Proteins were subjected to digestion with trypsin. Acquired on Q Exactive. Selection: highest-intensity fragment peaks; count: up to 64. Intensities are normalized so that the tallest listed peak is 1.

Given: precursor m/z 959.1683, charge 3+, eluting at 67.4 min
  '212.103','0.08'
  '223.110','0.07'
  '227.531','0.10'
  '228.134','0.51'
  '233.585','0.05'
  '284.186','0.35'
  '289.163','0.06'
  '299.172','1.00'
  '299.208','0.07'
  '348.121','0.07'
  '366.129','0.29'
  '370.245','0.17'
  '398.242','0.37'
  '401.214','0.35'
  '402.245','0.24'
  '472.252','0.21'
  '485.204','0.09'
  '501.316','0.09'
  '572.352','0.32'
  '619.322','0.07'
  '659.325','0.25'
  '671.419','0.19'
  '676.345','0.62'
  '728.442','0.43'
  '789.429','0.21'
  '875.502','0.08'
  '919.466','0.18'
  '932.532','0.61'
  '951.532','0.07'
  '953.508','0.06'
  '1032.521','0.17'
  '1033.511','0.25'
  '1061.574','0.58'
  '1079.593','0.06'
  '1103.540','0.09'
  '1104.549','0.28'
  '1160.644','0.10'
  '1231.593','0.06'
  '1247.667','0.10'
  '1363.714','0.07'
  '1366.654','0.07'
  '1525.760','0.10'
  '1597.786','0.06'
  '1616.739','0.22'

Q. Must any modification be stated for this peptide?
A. No modification to report.

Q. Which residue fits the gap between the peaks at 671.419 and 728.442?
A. gap=57.023; residue=glycine (G); residue mass=57.021

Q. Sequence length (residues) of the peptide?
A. Residue count: 28.

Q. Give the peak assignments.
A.
mz,ion
289.163,y2 +NR
402.245,y3 +L
501.316,y4 +V
572.352,y5 +A
671.419,y6 +V
728.442,y7 +G
875.502,y8 +F
932.532,y9 +G
1061.574,y10 +E
1160.644,y11 +V
1247.667,y12 +S
1525.760,y14 +YD
228.134,b2 +VQ
299.172,b3 +A
398.242,b4 +V
951.532,b9
1079.593,b11 +GA
370.245,a4
212.103,int. PN
348.121,int. YDS-H2O
366.129,int. YDS

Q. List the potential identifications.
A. VQAVPNTQLGASLAYDSVEGFGVAVLNR (99%)

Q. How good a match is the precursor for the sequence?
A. By calculation the m/z is 959.1698, which means an error of -1.6 ppm.

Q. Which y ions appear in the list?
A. y2, y3, y4, y5, y6, y7, y8, y9, y10, y11, y12 and y14.

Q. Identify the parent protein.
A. Lipoprotein (MXAN_1342, Q1DCM4), residues 290 to 317.